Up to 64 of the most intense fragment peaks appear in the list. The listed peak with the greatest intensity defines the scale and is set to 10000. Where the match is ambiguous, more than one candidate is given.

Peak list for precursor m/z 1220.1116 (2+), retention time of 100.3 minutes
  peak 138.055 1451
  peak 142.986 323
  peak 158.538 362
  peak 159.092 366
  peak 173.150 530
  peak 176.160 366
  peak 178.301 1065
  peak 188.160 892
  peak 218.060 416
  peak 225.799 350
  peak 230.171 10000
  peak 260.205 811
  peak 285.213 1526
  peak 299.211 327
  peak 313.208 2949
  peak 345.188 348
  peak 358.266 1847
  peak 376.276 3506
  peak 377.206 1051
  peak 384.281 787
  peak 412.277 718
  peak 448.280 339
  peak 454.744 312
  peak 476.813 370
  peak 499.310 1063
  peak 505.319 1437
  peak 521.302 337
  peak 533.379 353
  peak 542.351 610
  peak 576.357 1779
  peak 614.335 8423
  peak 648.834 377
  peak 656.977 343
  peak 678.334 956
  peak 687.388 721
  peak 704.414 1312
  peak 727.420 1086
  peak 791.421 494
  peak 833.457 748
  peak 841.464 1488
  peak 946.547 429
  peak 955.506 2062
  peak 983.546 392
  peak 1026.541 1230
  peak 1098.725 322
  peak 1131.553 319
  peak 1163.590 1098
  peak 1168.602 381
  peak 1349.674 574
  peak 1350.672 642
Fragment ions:
* 376.276 = y1 +K[+229.1629]
* 505.319 = y2 +E
* 576.357 = y3 +A
* 704.414 = y4 +Q
* 833.457 = y5 +E
* 946.547 = y6 +L
* 1163.590 = y8 +GC[+57.0215]
* 1349.674 = y9 +W
* 377.206 = b1 +[+229.1629]-M[+15.9949]
* 678.334 = b4 +VSD
* 791.421 = b5 +I
* 358.266 = y1-H2O
* 687.388 = y4-NH3
* 412.277 = b2-CH4SO
* 499.310 = b3-CH4SO
* 614.335 = b4-CH4SO
* 727.420 = b5-CH4SO
* 841.464 = b6-CH4SO
* 955.506 = b7-CH4SO
* 1026.541 = b8-CH4SO
* 448.280 = a2
* 159.092 = Imm-W
* 230.171 = intact tag
* 1350.672 = y9 isotope
ID: [+229.1629]-M[+15.9949]VSDINNAWGC[+57.0215]LEQAEK[+229.1629]
How sure: near certain, 99%
Also possible: none
PTMs: a TMT 6/10/11-plex tag on the N-terminus, oxidation on M1, carbamidomethylation on C11 and a TMT 6/10/11-plex tag on K17
Calculated monoisotopic mass: 2438.1976 Da
Precursor error: +4.5 ppm
Backbone bonds with an ion: 11 of 16
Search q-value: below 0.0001
Protein: Alpha-actinin-1 (Actn1, Q7TPR4)
Protein positions: 360-376
Protein's organism: Mus musculus
Measured neutral mass: 2438.209 Da
Order taken from the database: V2-D4, N6-A8, G10-C11

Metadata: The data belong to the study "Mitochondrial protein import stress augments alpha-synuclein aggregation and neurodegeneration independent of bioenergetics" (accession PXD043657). organism=Mus musculus. Sample details: material: spinal cord, Triton X-100 insoluble fraction; extract: 0.5% Triton X-100 insoluble fraction. Protease for the digest: trypsin. These spectra were measured on Orbitrap Fusion Lumos.